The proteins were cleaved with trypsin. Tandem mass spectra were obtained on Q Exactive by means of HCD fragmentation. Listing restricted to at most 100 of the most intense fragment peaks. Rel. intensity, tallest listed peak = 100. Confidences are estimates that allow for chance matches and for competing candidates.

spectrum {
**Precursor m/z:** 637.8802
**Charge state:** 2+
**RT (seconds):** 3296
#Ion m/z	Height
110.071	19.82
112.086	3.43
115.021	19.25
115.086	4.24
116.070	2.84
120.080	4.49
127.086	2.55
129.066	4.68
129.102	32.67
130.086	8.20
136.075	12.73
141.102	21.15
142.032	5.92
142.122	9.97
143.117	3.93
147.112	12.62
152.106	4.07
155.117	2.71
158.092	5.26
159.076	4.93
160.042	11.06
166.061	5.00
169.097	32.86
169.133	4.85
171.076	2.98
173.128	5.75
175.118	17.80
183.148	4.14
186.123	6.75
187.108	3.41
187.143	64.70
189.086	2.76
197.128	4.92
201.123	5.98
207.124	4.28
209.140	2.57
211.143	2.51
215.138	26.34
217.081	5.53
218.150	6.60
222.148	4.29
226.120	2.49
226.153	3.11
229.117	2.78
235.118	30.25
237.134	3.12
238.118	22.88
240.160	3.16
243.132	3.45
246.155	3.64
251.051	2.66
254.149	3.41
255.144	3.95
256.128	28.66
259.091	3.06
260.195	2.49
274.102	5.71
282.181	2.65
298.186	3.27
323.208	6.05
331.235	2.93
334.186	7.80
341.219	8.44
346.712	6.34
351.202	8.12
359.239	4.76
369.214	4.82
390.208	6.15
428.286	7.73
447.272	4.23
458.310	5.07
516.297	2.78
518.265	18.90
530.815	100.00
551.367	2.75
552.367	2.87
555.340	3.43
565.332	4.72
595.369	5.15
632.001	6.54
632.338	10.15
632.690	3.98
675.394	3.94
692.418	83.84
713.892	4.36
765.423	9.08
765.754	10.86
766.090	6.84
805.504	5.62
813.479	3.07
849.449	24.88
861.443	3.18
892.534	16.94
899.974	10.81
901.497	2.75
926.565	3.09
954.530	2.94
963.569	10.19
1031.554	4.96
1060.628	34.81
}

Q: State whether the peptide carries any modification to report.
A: Negative.

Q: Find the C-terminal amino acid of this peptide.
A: Residue: arginine (R).

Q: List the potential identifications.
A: TLPASIPHVIAR (almost certain)

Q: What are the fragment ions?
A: 530.82 y10²⁺ | 692.42 y6 | 187.14 a2 | 1060.63 y10 | 169.10 internal PA | 235.12 internal PH | 256.13 internal PAS | 215.14 b2 | 238.12 internal PAS-H2O | 141.10 internal PA-CO | 110.07 imm(H) | 175.12 y1 | 892.53 y8 | 963.57 y9 | 334.19 internal PHV | 346.71 y6²⁺ | 201.12 internal SI | 173.13 internal SI-CO | 805.50 y7 | 158.09 y1-NH3 | 595.37 y5 | 458.31 y4 | 159.08 internal AS | 197.13 b2-H2O | 369.21 internal LPAS | 359.24 y3 | 565.33 b6-H2O | 207.12 internal PH-CO | 447.27 internal IPHV | 183.15 internal LP-CO | 675.39 y6-NH3 | 246.16 y2 | 112.09 imm(R-NH3) | 237.13 internal HV | 282.18 internal LPA | 209.14 internal HV-CO | 211.14 internal LP

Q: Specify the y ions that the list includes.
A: y1, y2, y3, y4, y5, y6, y7, y8, y9 and y10.

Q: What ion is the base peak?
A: The peak at m/z 530.815 comes from y10²⁺, that is, the last 10 residues (PASIPHVIAR), charge 2+.

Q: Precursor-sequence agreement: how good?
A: Calculated m/z: 637.8826; error: -3.8 ppm.